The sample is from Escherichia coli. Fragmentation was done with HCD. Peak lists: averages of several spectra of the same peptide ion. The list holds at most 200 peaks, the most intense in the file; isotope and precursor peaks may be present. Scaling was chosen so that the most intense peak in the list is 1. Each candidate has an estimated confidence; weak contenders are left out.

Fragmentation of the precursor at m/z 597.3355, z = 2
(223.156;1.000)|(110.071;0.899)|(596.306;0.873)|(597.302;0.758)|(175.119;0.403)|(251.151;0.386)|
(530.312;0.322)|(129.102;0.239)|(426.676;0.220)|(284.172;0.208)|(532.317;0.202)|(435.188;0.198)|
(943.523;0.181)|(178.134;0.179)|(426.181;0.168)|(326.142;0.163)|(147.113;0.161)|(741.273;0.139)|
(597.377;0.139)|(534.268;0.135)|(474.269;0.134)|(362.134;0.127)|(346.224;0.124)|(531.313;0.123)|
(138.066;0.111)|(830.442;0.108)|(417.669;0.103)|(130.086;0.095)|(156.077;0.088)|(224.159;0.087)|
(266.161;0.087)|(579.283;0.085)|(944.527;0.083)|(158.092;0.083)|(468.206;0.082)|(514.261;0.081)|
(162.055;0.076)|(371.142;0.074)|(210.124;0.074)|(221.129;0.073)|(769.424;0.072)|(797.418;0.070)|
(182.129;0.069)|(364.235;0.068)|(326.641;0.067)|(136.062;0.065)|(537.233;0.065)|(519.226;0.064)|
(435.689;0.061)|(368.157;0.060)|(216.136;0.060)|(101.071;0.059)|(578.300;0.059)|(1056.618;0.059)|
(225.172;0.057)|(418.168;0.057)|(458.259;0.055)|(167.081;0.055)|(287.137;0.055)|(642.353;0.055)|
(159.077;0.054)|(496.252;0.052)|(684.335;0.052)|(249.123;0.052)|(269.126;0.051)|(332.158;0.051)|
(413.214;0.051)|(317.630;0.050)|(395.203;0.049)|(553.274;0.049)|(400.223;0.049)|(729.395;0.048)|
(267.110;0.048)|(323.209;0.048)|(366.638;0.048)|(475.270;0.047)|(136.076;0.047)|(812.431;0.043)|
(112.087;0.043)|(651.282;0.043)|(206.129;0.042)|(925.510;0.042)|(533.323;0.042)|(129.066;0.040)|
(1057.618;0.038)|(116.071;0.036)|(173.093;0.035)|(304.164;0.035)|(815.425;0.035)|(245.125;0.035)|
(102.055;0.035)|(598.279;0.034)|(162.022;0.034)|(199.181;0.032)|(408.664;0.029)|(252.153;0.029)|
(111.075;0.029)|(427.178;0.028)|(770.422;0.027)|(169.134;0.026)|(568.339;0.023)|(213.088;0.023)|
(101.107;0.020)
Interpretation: HIITSKTEHK
Confidence: high, 99%
Calculated mass: 1192.6564 Da
Share of listed intensity explained: 37%
Taxon: Escherichia coli
Stretches of unproven order: none
Explained peaks:
| m/z | ion |
|---|---|
| 223.16 | a2 |
| 110.07 | immonium H |
| 251.15 | b2 |
| 129.10 | y1-H2O |
| 284.17 | y2 |
| 943.52 | y8 |
| 147.11 | y1 |
| 346.22 | b3-H2O |
| 830.44 | y7 |
| 130.09 | y1-NH3 |
| 224.16 | a2 isotope |
| 266.16 | y2-H2O |
| 944.53 | y8 isotope |
| 514.26 | y4 |
| 364.24 | b3 |
| 368.16 | int. TEH |
| 1056.62 | y9 |
| 642.35 | y5 |
| 496.25 | y4-H2O |
| 413.21 | y3 |
| 395.20 | y3-H2O |
| 729.40 | y6 |
| 812.43 | y7-H2O |
| 925.51 | y8-H2O |
| 1057.62 | y9 isotope |
| 102.06 | immonium E |
| 252.15 | b2 isotope |
| 111.08 | immonium H isotope |
| 101.11 | immonium K |